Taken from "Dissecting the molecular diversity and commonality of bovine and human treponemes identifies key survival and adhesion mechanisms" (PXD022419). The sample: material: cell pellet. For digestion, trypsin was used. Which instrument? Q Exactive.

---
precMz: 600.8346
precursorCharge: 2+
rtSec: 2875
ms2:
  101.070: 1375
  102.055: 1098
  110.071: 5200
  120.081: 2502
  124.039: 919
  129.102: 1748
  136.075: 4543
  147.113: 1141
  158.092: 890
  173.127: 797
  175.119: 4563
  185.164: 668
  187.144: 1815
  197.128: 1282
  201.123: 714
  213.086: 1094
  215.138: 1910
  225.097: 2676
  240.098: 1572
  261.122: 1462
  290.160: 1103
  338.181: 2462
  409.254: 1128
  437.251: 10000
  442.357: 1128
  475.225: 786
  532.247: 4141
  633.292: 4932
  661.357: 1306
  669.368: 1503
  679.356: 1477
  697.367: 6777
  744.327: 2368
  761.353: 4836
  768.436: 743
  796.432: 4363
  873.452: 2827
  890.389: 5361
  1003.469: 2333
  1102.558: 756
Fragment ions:
- y1, 147.113
- y5, 661.357
- y7, 873.452
- b2, 215.138
- y1-18, 129.102
- b2-18, 197.128
- b8-18^2+, 437.251
- a2, 187.144
- Imm-H, 110.071
- Imm-Y, 136.075
Matches:
1) LTIPDIHTYK | 90%
Molecular formula: C56H89N13O16; Theoretical neutral mass: 1199.6550 Da; Error: -0.3 ppm; Explained intensity: 32%; Bonds covered: 4 of 9; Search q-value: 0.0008; Protein match: Band 7 domain-containing protein (HMPREF9195_01423, A0AA87NLM6); Measured neutral mass: 1199.655 Da; Order taken from the database: L1-T2, P4-D5, I6-Y9